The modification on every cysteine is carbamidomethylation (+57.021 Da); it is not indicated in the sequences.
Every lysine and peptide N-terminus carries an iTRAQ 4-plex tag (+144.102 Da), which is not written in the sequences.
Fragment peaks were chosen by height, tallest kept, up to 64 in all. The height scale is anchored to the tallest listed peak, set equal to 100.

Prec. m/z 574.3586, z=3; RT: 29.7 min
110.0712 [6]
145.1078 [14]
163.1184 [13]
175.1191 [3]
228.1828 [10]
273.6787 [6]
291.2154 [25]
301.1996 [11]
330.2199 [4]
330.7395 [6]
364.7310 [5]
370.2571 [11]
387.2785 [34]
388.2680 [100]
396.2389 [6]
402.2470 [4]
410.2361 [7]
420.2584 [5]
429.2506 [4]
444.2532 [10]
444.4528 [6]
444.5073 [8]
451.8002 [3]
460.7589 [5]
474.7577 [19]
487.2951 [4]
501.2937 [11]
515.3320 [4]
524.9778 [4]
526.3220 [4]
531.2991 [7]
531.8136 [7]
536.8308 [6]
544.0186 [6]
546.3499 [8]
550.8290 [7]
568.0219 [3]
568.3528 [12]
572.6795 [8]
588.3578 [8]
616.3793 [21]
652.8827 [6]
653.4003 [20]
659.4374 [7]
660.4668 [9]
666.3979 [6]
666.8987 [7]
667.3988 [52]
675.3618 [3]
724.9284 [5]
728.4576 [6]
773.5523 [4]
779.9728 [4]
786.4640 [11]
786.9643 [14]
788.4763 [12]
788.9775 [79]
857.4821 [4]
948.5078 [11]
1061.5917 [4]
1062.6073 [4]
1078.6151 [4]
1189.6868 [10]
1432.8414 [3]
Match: KELCELKPK (prob. 0.90)
Molecular formula: C66[13C]12H137N17[15N]4O19S; Theoretical neutral mass: 1720.0404 Da; Precursor mass error: +7.9 ppm; Intensity explained: 51%; Backbone bonds with an ion: 8 of 8; Protein: Cysteine and histidine-rich domain-containing protein 1 (CHORDC1, Q9UHD1); Protein's organism: Homo sapiens; Observed mass: 1720.054 Da; Order not shown by the fragments: none
Interpreted peaks: y2 388.27, b7(2+) 667.40, y4(2+) 387.28, y1 291.22, b5(2+) 474.76, intact tag 145.11, precursor-H2O(3+) 568.35, b5 948.51, y2-H2O 370.26, y3 660.47, b2 546.35, y7(2+) 588.36, b4(2+) 410.24, b3 659.44, b6(2+) 531.30, y6(2+) 531.81, y8(2+) 652.88, y3(2+) 330.74, b2(2+) 273.68, b3(2+) 330.22, y4 773.55, b6 M+1 1062.61, int. ELK 515.33, b6 1061.59, y5(2+) 451.80, int. CELK 675.36

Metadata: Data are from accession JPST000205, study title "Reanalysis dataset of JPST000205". Biological source: Homo sapiens. Digest: trypsin. Acquisition instrument: LTQ Orbitrap Velos.